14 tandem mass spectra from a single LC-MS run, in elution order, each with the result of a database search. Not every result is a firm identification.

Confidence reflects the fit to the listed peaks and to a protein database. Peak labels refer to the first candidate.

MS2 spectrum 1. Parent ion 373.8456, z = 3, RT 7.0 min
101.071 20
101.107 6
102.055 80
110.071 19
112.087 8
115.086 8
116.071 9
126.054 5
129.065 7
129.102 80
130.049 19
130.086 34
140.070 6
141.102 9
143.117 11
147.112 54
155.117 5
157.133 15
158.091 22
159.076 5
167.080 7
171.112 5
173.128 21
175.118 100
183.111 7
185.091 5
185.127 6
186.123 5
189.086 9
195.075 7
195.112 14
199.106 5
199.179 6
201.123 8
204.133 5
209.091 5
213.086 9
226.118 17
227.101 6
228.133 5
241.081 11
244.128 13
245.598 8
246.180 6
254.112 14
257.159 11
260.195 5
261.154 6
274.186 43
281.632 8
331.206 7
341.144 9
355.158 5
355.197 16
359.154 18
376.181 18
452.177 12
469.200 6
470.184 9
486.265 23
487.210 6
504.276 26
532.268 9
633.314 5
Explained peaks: 175.118 [y1], 274.186 [y2], 504.276 [y4], 633.314 [y5], 244.128 [b2], 359.154 [b3], 487.210 [b4], 158.091 [y1-17], 257.159 [y2-17], 486.265 [y4-18], 226.118 [b2-18], 227.101 [b2-17], 341.144 [b3-18], 469.200 [b4-18], 470.184 [b4-17], 101.107 [a1], 101.071 [Q immonium], 102.055 [E immonium], 112.087 [R-17 immonium]
Candidate sequences:
1. KDDQEETVR (99%)

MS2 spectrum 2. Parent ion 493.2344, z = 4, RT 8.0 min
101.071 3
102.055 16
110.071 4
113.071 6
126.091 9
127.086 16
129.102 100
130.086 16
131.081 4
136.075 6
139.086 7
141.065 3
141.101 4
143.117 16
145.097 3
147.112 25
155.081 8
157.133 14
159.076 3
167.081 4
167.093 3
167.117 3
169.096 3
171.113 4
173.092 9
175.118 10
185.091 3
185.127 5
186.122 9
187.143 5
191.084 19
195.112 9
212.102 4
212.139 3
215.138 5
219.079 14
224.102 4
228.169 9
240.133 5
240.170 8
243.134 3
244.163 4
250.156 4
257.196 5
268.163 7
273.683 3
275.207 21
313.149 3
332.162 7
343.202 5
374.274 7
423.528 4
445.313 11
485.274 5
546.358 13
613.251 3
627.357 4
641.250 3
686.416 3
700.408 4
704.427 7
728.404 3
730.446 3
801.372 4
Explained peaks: 147.112 [y1], 275.207 [y2], 374.274 [y3], 445.313 [y4], 546.358 [y5], 273.683 [y5^2], 704.427 [y7], 219.079 [b2], 332.162 [b3], 129.102 [y1-18], 130.086 [y1-17], 257.196 [y2-18], 686.416 [y7-18], 155.081 [b2-64], 268.163 [b3-64], 191.084 [a2], 102.055 [E immonium]
Candidate sequences:
1. M(ox)ALEGKDDNEM(ox)GTTAVKK (90%)

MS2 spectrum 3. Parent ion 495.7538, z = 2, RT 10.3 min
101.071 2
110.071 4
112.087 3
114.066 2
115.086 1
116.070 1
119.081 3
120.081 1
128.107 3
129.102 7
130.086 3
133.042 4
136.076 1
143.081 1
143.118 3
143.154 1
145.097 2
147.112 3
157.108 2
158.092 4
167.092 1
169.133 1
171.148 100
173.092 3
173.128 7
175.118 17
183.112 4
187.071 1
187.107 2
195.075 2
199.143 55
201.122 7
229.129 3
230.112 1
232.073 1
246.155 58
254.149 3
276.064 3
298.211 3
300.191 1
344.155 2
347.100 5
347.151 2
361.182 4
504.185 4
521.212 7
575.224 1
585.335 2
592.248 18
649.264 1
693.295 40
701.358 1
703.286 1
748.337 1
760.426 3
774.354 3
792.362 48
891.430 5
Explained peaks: 175.118 [y1], 246.155 [y2], 361.182 [y3], 521.212 [y4], 592.248 [y5], 693.295 [y6], 347.151 [y6^2], 792.362 [y7], 891.430 [y8], 199.143 [b2], 298.211 [b3], 157.108 [y1-18], 158.092 [y1-17], 229.129 [y2-17], 344.155 [y3-17], 504.185 [y4-17], 575.224 [y5-17], 774.354 [y7-18], 171.148 [a2], 145.097 [int(TA-28)], 173.092 [int(TA)], 173.128 [int(VT-28)], 183.112 [int(VT-18)], 187.071 [int(DA)], 201.122 [int(VT)], 232.073 [int(AC(cam))], 276.064 [int(C(cam)D)], 300.191 [int(VVT)], 347.100 [int(AC(cam)D)], 112.087 [R-17 immonium], 133.042 [C(cam) immonium]
Candidate sequences:
1. VVVTAC(cam)DAR (99%)

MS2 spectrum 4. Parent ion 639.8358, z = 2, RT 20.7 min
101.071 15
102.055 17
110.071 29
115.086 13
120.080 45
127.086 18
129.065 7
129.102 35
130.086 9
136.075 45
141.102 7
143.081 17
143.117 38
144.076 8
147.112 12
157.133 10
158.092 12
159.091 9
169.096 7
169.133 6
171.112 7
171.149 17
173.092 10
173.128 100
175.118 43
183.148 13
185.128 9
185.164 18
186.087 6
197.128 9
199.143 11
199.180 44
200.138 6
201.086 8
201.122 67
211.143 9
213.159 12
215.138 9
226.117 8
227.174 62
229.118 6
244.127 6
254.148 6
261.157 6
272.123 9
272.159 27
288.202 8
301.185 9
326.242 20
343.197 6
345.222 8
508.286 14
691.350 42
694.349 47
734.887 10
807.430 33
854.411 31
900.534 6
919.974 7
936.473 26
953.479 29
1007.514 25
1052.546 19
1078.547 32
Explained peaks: 175.118 [y1], 288.202 [y2], 345.222 [y3], 508.286 [y4], 694.349 [y6], 807.430 [y7], 936.473 [y8], 1007.514 [y9], 1078.547 [y10], 201.122 [b2], 272.159 [b3], 343.197 [b4], 158.092 [y1-17], 254.148 [b3-18], 173.128 [a2], 272.123 [int(AAE)], 102.055 [E immonium], 136.075 [Y immonium]
Candidate sequences:
1. SLAAELGEYGIR (99%)

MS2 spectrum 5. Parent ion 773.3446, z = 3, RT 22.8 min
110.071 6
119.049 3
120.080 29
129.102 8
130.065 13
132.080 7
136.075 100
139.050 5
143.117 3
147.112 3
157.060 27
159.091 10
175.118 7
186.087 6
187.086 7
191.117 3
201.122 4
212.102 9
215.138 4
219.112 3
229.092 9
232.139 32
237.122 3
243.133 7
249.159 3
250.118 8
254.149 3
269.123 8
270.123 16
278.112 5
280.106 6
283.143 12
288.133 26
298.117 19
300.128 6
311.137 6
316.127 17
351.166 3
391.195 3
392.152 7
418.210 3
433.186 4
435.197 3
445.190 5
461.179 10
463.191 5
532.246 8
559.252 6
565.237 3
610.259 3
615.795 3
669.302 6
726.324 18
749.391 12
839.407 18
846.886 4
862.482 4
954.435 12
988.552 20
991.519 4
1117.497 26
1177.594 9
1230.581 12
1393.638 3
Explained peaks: 175.118 [y1], 232.139 [y2], 532.246 [y5], 669.302 [y6], 726.324 [y7], 839.407 [y8], 954.435 [y9], 1117.497 [y10], 559.252 [y10^2], 1230.581 [y11], 615.795 [y11^2], 1393.638 [y12], 846.886 [y15^2], 316.127 [b2], 298.117 [b2-18], 461.179 [b3-18], 288.133 [a2], 186.087 [int(AN)], 191.117 [int(FA-28)], 219.112 [int(FA)], 229.092 [int(NN)], 250.118 [int(NY-28)], 278.112 [int(NY)], 283.143 [int(YF-28)], 300.128 [int(ANN)], 311.137 [int(YF)], 391.195 [int(NYI)], 392.152 [int(NNY)], 463.191 [int(ANNY)], 110.071 [H immonium], 120.080 [F immonium], 136.075 [Y immonium], 159.091 [W immonium]
Candidate sequences:
1. EWYFANNYIYDLGHNADGR (99%)

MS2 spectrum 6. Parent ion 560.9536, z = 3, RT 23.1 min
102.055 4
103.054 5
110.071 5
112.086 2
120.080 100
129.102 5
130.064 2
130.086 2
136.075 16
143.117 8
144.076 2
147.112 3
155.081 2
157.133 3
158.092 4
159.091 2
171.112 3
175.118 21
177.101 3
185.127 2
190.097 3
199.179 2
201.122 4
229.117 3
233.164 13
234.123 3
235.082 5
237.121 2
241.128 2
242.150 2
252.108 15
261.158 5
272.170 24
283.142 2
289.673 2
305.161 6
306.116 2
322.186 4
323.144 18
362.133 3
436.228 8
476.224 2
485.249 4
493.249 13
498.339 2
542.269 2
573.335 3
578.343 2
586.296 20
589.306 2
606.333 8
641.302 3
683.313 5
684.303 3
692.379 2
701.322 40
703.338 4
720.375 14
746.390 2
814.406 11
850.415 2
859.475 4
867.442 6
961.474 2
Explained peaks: 175.118 [y1], 322.186 [y2], 485.249 [y3], 586.296 [y4], 701.322 [y5], 814.406 [y6], 961.474 [y7], 252.108 [b2], 323.144 [b3], 436.228 [b4], 493.249 [b5], 606.333 [b6], 720.375 [b7], 867.442 [b8], 158.092 [y1-17], 305.161 [y2-17], 683.313 [y5-18], 235.082 [b2-17], 306.116 [b3-17], 476.224 [b5-17], 589.306 [b6-17], 850.415 [b8-17], 692.379 [a7], 143.117 [int(IG-28)], 157.133 [int(AI-28)], 171.112 [int(IG)], 185.127 [int(AI)], 201.122 [int(ID-28)], 229.117 [int(ID)], 233.164 [int(FI-28)], 242.150 [int(AIG)], 261.158 [int(FI)], 110.071 [H immonium], 112.086 [R-17 immonium], 120.080 [F immonium], 136.075 [Y immonium]
Candidate sequences:
1. NHAIGLNFIDTYFR (99%)

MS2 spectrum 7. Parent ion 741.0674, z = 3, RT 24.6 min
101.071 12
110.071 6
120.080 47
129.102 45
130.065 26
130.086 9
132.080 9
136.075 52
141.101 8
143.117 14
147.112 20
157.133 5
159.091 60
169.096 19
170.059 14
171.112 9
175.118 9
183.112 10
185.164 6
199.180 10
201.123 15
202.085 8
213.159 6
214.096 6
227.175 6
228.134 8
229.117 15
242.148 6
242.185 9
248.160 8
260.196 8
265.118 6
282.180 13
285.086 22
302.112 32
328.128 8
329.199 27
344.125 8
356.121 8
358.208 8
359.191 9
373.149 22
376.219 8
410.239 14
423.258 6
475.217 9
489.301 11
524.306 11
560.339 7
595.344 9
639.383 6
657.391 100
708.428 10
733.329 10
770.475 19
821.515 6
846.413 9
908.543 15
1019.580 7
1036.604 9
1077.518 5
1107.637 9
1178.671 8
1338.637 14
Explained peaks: 147.112 [y1], 248.160 [y2], 376.219 [y3], 489.301 [y4], 560.339 [y5], 657.391 [y6], 329.199 [y6^2], 770.475 [y7], 229.117 [b2], 1077.518 [b9], 1338.637 [b12], 129.102 [y1-18], 130.086 [y1-17], 358.208 [y3-18], 359.191 [y3-17], 639.383 [y6-18], 475.217 [b4-18], 201.123 [a2], 141.101 [int(PA-28)], 143.117 [int(GI-28)], 169.096 [int(PA)], 171.112 [int(GI)], 199.180 [int(II-28)], 227.175 [int(II)], 228.134 [int(GGI)], 242.148 [int(LQ)], 242.185 [int(LK)], 265.118 [int(YT)], 282.180 [int(IPA)], 344.125 [int(PMD)], 410.239 [int(PALQ)], 101.071 [Q immonium], 120.080 [F immonium], 136.075 [Y immonium]
Candidate sequences:
1. LDYTLKPMDFGGIIPALQTK (99%)

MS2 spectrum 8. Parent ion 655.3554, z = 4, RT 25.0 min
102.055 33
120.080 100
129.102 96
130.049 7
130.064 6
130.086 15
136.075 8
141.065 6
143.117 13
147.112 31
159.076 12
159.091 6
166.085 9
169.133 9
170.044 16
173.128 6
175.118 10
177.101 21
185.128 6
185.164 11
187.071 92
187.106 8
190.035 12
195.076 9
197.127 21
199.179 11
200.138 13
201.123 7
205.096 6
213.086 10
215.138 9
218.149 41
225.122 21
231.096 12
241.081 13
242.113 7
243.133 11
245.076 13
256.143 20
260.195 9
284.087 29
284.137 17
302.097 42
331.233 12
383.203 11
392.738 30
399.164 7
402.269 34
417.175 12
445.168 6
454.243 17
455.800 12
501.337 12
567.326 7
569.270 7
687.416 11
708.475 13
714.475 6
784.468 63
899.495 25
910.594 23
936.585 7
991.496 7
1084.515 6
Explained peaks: 147.112 [y1], 260.195 [y2], 714.475 [y6], 910.594 [y8], 455.800 [y8^2], 129.102 [y1-18], 130.086 [y1-17], 241.081 [b2-18], 445.168 [b4-18], 102.055 [a1], 231.096 [a2], 284.087 [int(EGD-18)], 302.097 [int(EGD)], 120.080 [F immonium]
Candidate sequences:
1. EEGFIEDFKIEGDAKPVLELVLK (60%)
2. another sequence or form (40%)

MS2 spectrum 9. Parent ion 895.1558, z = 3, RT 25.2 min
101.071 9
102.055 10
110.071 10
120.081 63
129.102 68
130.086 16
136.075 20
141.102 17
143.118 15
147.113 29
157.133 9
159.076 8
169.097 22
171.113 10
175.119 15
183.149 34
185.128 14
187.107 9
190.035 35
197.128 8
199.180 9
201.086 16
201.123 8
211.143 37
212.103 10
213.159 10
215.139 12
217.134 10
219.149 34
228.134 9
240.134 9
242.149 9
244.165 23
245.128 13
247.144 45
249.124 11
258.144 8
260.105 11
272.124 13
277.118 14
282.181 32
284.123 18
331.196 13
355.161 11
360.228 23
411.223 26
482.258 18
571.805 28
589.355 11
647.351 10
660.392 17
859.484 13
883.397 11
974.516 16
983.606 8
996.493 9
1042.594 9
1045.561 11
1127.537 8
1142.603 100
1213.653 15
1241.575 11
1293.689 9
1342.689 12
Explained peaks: 147.113 [y1], 589.355 [y5], 660.392 [y6], 859.484 [y8], 974.516 [y9], 1142.603 [y11], 571.805 [y11^2], 1342.689 [y13], 247.144 [b2], 360.228 [b3], 129.102 [y1-18], 130.086 [y1-17], 1042.594 [b11-18], 219.149 [a2], 240.134 [int(APA)], 258.144 [int(ASV)], 272.124 [int(AEA)], 282.181 [int(APL)], 284.123 [int(PAD)], 355.161 [int(APAD)], 411.223 [int(PLAE)], 482.258 [int(PLAEA)], 101.071 [Q immonium], 102.055 [E immonium], 120.081 [F immonium]
Candidate sequences:
1. FVLLTSAASVAPLAEAPADAQASELLK (90%)

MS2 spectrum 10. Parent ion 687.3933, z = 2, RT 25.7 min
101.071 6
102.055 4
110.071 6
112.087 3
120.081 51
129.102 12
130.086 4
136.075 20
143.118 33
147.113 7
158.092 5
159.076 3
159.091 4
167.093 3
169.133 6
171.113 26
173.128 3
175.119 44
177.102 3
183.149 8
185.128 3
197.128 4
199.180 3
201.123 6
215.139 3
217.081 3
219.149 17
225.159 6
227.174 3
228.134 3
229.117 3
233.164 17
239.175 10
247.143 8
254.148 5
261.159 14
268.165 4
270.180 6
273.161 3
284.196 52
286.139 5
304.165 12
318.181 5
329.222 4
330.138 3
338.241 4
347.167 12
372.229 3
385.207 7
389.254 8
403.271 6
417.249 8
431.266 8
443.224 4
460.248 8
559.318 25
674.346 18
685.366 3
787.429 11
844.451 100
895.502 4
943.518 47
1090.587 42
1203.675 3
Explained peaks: 175.119 [y1], 347.167 [y3], 460.248 [y4], 559.318 [y5], 674.346 [y6], 787.429 [y7], 844.451 [y8], 943.518 [y9], 1090.587 [y10], 1203.675 [y11], 171.113 [b2], 284.196 [b3], 431.266 [b4], 158.092 [y1-17], 330.138 [y3-17], 443.224 [y4-17], 143.118 [a2], 403.271 [a4], 199.180 [int(LI-28)], 201.123 [int(LD-28)], 219.149 [int(FV-28)], 227.174 [int(LI)], 229.117 [int(LD)], 233.164 [int(IF-28)], 247.143 [int(FV)], 261.159 [int(IF)], 270.180 [int(VGL)], 286.139 [int(GLD)], 304.165 [int(FVG)], 385.207 [int(VGLD)], 417.249 [int(IFVG)], 112.087 [R-17 immonium], 120.081 [F immonium]
Candidate sequences:
1. GLIFVGLDVIGDR (99%)

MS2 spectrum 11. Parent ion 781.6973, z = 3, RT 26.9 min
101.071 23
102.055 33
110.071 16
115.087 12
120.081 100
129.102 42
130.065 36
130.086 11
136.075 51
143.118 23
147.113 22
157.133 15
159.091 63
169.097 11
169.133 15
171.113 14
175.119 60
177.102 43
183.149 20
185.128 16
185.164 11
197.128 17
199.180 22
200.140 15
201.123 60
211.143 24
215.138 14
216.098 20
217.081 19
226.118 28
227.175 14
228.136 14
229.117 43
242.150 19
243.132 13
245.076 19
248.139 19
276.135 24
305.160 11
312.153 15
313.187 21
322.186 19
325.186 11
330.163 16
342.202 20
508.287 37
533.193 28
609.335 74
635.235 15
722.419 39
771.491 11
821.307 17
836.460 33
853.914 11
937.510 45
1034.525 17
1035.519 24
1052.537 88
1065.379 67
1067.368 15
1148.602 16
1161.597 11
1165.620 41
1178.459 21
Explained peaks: 175.119 [y1], 322.186 [y2], 508.287 [y4], 609.335 [y5], 722.419 [y6], 836.460 [y7], 937.510 [y8], 1052.537 [y9], 1165.620 [y10], 276.135 [b2], 635.235 [b5], 821.307 [b6], 1065.379 [b8], 533.193 [b8^2], 1178.459 [b9], 305.160 [y2-17], 1034.525 [y9-18], 1035.519 [y9-17], 1148.602 [y10-17], 248.139 [a2], 197.128 [int(LT-18)], 199.180 [int(IL-28)], 200.140 [int(NL-28)], 201.123 [int(DI-28)], 215.138 [int(LT)], 216.098 [int(TN)], 217.081 [int(DT)], 227.175 [int(IL)], 228.136 [int(NL)], 229.117 [int(DI)], 245.076 [int(DE)], 312.153 [int(LDT-18)], 330.163 [int(LDT)], 342.202 [int(DIL)], 102.055 [E immonium], 120.081 [F immonium], 159.091 [W immonium]
Candidate sequences:
1. M(ox)KDDEWEDILDTNLTSVFR (99%)

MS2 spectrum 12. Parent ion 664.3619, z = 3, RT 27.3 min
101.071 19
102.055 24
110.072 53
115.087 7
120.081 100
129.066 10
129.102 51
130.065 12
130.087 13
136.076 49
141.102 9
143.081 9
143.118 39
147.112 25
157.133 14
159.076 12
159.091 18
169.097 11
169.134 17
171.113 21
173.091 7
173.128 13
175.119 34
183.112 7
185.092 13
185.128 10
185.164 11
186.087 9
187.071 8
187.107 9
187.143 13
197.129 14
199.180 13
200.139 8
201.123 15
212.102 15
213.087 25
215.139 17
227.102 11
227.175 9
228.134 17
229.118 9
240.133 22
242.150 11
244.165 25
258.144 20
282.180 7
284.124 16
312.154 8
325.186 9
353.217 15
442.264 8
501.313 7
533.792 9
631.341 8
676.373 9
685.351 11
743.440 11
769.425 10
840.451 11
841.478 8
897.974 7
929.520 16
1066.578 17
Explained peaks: 175.119 [y1], 501.313 [y5], 743.440 [y7], 929.520 [y8], 1066.578 [y9], 533.792 [y9^2], 676.373 [y12^2], 769.425 [y14^2], 897.974 [y17^2], 631.341 [y18^3], 197.129 [b2], 312.154 [b3], 169.134 [a2], 240.133 [int(ASV-18)], 258.144 [int(ASV)], 284.124 [int(PDA)], 102.055 [E immonium], 110.072 [H immonium], 159.091 [W immonium]
Candidate sequences:
1. VPDAASVATIHWLEGVLGR (99%)

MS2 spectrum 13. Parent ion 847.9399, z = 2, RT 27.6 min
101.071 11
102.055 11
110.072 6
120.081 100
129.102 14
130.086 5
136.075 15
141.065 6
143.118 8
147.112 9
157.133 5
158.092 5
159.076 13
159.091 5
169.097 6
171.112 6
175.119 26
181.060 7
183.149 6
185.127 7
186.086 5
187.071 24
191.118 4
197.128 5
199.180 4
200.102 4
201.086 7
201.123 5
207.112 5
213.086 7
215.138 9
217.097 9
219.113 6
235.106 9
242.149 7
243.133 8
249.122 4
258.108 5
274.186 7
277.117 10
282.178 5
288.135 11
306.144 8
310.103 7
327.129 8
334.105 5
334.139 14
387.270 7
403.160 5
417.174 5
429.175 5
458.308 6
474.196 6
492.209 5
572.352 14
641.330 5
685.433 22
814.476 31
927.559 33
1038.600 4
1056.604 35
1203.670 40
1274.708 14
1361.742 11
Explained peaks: 175.119 [y1], 274.186 [y2], 387.270 [y3], 458.308 [y4], 572.352 [y5], 685.433 [y6], 814.476 [y7], 927.559 [y8], 1056.604 [y9], 1203.670 [y10], 1274.708 [y11], 1361.742 [y12], 187.071 [b2], 334.139 [b3], 492.209 [b5], 158.092 [y1-17], 1038.600 [y9-18], 403.160 [b4-18], 474.196 [b5-18], 159.076 [a2], 306.144 [a3], 157.133 [int(AL-28)], 185.127 [int(AL)], 186.086 [int(NA)], 191.118 [int(AF-28)], 207.112 [int(FS-28)], 215.138 [int(EL-28)], 217.097 [int(FS-18)], 219.113 [int(AF)], 235.106 [int(FS)], 243.133 [int(EL)], 249.122 [int(EF-28)], 277.117 [int(EF)], 102.055 [E immonium], 120.081 [F immonium]
Candidate sequences:
1. GEFSAFELELNALVR (99%)

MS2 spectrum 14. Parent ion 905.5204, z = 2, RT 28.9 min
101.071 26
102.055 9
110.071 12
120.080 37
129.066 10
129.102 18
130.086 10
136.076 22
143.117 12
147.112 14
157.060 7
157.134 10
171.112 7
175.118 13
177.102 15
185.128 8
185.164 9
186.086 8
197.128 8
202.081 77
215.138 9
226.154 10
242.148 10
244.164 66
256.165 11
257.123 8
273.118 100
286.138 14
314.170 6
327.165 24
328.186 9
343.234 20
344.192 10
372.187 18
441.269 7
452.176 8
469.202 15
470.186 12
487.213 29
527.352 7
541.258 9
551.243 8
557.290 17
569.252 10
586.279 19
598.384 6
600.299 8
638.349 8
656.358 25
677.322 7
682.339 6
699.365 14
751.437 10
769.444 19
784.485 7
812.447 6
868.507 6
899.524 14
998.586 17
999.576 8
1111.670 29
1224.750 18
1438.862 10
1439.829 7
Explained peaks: 147.112 [y1], 244.164 [y2], 343.234 [y3], 527.352 [y5], 598.384 [y6], 784.485 [y8], 899.524 [y9], 998.586 [y10], 1111.670 [y11], 1224.750 [y12], 202.081 [b2], 273.118 [b3], 372.187 [b4], 487.213 [b5], 586.279 [b6], 699.365 [b7], 812.447 [b8], 129.102 [y1-18], 130.086 [y1-17], 226.154 [y2-18], 469.202 [b5-18], 470.186 [b5-17], 569.252 [b6-17], 682.339 [b7-17], 344.192 [a4], 143.117 [int(AV-28)], 157.134 [int(AL-28)], 171.112 [int(AV)], 185.128 [int(AL)], 186.086 [int(NA)], 197.128 [int(VP)], 242.148 [int(VAA)], 256.165 [int(AAL)], 286.138 [int(AVD)], 314.170 [int(VDV)], 328.186 [int(DVI)], 441.269 [int(DVII)]
Candidate sequences:
1. SNAVDVIIVDSVAALVPK (99%)

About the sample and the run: The proteins underwent trypsin digestion. Data were collected with HCD fragmentation on Q Exactive HF.